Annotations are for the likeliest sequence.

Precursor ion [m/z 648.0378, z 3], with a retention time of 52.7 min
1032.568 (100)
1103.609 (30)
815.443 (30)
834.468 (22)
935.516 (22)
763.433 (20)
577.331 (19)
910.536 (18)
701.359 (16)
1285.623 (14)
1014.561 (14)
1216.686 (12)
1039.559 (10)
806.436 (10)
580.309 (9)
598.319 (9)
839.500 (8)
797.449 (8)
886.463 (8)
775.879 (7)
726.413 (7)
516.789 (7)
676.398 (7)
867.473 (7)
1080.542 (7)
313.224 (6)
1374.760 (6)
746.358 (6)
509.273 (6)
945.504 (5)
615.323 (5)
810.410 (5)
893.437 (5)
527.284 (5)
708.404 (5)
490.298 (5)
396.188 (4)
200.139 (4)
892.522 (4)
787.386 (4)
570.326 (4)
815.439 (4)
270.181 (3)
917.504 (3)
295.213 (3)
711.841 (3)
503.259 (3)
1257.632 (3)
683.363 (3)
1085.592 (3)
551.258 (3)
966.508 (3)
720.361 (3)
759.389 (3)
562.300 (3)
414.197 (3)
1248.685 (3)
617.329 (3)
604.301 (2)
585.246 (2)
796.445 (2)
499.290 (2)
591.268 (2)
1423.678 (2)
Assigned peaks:
y5+ 490.298
y6+ +S 577.331
y7+ +V 676.398
y8+ +S 763.433
y9+ +A 834.468
y10+ +T 935.516
y11+ +P 1032.568
y11++ 516.789
y12+ +A 1103.609
y13+ +L 1216.686
y15+ +GT 1374.760
y18++ +PGT 815.443
b2+ +AK 200.139
b3+ +I 313.224
b8+ 726.413
b9+ +L 839.500
b10+ +A 910.536
y10-H2O+ 917.504
y11-H2O+ 1014.561
y12-H2O+ 1085.592
y18-H2O++ 806.436
b3-H2O+ 295.213
b8-H2O+ 708.404
b10-H2O+ 892.522
b14-H2O+ 1248.685
int(PGTGT) 414.197
int(PGTGTL) 527.284
Likeliest peptide: AKIPGTGTLAPTASVSGSKAK [0.99]
PTMs: none; Molecular formula: C84H148N24O28; Precursor error: +1.1 ppm; Bond coverage: 12 of 20; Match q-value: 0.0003; Neutral mass: 1941.092 Da; Residues whose order the peaks leave open: A1-K2, P4-T6, G7-T8, G17-K21

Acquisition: Derived from Mus musculus. Sample conditions: strain: CBB6F1; material: mandible (dentary); genotype: wild type; treatment: post-mortem at 21 °C; time: 24 h post-mortem. Proteins were cut into peptides with trypsin. Analysis was carried out on Q Exactive.